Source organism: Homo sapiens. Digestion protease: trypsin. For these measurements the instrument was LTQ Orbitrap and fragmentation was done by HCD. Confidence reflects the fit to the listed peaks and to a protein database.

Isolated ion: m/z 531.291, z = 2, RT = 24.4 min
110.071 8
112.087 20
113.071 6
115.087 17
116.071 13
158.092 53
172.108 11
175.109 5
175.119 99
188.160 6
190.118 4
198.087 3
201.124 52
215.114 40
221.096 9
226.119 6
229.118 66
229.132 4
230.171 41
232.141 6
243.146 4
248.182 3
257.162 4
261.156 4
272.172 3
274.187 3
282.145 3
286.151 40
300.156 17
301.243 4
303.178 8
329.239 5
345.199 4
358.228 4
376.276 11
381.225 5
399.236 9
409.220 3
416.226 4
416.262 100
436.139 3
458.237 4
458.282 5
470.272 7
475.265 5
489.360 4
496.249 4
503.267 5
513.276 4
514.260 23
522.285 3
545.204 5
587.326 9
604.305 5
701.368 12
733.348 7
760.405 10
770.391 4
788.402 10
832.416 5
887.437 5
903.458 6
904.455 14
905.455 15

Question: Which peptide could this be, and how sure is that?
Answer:
1. (tmt)-VEENSVR (90%)

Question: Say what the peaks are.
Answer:
112.087: imm R-NH3
158.092: y1-NH3
175.119: y1
229.132: y4-H2O++
230.171: tag ion
257.162: y2-NH3
274.187: y2
301.243: a1
329.239: b1
458.237: y4-NH3
458.282: b2
475.265: y4
522.285: prec-H2O++
587.326: b3
604.305: y5
701.368: b4
733.348: y6
760.405: a5
770.391: b5-H2O
788.402: b5

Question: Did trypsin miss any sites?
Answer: No missed cleavages.

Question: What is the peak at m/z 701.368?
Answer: m/z 701.368: b4, the first 4 residues (VEEN), charge 1+.

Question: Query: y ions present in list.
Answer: y1, y2, y4, y5 and y6.

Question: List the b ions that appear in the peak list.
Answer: b1, b2, b3, b4 and b5.